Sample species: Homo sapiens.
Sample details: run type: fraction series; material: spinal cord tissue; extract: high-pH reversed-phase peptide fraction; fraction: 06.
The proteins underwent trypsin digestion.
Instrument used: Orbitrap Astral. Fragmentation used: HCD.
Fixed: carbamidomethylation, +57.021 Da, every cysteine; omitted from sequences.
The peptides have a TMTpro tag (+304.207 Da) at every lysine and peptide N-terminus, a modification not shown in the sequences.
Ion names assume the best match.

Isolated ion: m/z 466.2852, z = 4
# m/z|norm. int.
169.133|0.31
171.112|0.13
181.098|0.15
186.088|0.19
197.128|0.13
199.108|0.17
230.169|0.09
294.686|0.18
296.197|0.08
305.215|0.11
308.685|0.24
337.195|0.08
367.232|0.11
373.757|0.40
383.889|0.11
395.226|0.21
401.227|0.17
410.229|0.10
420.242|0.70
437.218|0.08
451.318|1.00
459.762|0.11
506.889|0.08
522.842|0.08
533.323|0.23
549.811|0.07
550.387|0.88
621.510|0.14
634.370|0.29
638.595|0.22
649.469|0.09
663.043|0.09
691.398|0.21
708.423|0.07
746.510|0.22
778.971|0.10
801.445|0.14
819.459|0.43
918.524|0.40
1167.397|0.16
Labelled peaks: 451.32: y1; 550.39: y2; 649.47: y3; 746.51: y4; 373.76: y4 2+; 420.24: b1; 533.32: b2; 634.37: b3; 691.40: b4; 819.46: b5; 918.52: b6; 801.45: b5-H2O; 169.13: internal VP-CO; 171.11: internal PT-CO; 181.10: internal PT-H2O; 186.09: internal GQ; 197.13: internal VP; 199.11: internal PT; 296.20: internal PVV; 395.23: internal VPTP; 305.22: whole tag
Peptide: DLTGQVPTPVVK (near certain, 99%)
Chemical formula: C72[13C]14H146N16[15N]4O24 | Theoretical neutral mass: 1861.1170 Da | Precursor mass error: -2.8 ppm | Explained intensity: 74% | Cleavages seen: 10 of 11 | Source protein: Microtubule-associated protein 1B (MAP1B, P46821) | Residues: 520-531 | Measured neutral mass: 1861.112 Da